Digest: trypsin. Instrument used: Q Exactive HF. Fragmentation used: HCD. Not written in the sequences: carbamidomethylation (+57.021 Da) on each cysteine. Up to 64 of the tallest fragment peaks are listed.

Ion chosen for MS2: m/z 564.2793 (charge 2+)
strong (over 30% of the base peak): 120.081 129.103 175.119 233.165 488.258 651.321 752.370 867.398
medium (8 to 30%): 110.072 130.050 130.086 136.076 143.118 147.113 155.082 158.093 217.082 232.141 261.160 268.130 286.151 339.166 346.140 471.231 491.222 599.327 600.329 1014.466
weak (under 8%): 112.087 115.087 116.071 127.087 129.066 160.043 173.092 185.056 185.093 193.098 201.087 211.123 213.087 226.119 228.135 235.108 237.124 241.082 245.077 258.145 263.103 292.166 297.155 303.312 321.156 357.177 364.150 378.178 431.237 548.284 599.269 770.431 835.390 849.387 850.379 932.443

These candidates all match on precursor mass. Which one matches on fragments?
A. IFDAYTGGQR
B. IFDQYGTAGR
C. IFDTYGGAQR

Selected: C, IFDTYGGAQR.

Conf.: 99%
Fragment matches: immonium F (120.08), y8 (867.40), a2 (233.17), y7 (752.37), y1 (175.12), y5 (488.26), y6 (651.32), immonium Y (136.08), y9 (1014.47), int. DT (217.08), y1-NH3 (158.09), y2-NH3 (286.15), b2 (261.16), y5-NH3 (471.23), int. FDT-H2O (346.14), y8-H2O (849.39), int. FD (263.10), int. FDT (364.15), y4 (431.24), int. GA (129.07), int. FD-CO (235.11), immonium R-NH3 (112.09)